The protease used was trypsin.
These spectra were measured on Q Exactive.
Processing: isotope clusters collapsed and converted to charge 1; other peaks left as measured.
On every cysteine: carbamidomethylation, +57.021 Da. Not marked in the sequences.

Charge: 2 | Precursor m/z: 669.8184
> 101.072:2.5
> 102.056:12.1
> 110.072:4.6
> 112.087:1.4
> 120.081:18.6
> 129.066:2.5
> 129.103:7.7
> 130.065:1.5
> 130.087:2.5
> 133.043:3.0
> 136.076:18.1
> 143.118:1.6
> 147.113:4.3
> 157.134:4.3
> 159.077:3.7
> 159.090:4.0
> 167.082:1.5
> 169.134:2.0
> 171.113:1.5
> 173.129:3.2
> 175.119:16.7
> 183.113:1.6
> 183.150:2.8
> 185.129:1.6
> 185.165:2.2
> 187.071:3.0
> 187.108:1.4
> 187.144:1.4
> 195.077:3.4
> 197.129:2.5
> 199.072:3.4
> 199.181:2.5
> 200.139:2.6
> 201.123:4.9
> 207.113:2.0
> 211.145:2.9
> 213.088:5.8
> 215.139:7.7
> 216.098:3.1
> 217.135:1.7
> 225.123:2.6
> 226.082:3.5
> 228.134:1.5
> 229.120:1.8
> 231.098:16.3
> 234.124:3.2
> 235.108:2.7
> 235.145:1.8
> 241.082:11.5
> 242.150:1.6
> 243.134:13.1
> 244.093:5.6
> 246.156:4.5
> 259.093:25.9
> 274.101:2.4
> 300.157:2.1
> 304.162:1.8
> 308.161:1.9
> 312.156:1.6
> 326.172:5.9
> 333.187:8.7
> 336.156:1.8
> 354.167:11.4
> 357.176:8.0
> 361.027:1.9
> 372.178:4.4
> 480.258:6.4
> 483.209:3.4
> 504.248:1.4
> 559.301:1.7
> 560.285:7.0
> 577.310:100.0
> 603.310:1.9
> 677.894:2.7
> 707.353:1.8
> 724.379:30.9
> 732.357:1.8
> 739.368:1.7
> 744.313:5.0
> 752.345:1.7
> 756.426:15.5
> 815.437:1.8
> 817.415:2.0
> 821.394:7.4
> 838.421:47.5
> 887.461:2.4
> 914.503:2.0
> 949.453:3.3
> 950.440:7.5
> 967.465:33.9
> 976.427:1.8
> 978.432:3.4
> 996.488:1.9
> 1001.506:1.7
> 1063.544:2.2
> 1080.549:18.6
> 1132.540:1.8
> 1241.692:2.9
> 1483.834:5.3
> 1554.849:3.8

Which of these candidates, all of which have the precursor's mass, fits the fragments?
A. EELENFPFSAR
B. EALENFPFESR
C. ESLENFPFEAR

It is A, EELENFPFSAR.

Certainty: 0.99
Peak assignments: 102.056: a1; 112.087: imm. R-NH3; 120.081: imm. F; 159.077: int SA; 175.119: y1; 207.113: int FS-CO; 215.139: int EL-CO; 216.098: int EN-CO; 225.123: int EL-H2O; 226.082: int EN-H2O; 231.098: a2; 235.108: int FS; 241.082: b2-H2O; 243.134: int EL; 244.093: int EN; 246.156: y2; 259.093: b2; 333.187: y3; 354.167: b3-H2O; 357.176: int LEN; 372.178: b3; 480.258: y4; 483.209: b4-H2O; 504.248: int LENF; 559.301: y5-H2O; 560.285: y5-NH3; 577.310: y5; 707.353: y6-NH3; 724.379: y6; 821.394: y7-NH3; 838.421: y7; 949.453: y8-H2O; 950.440: y8-NH3; 967.465: y8; 1080.549: y9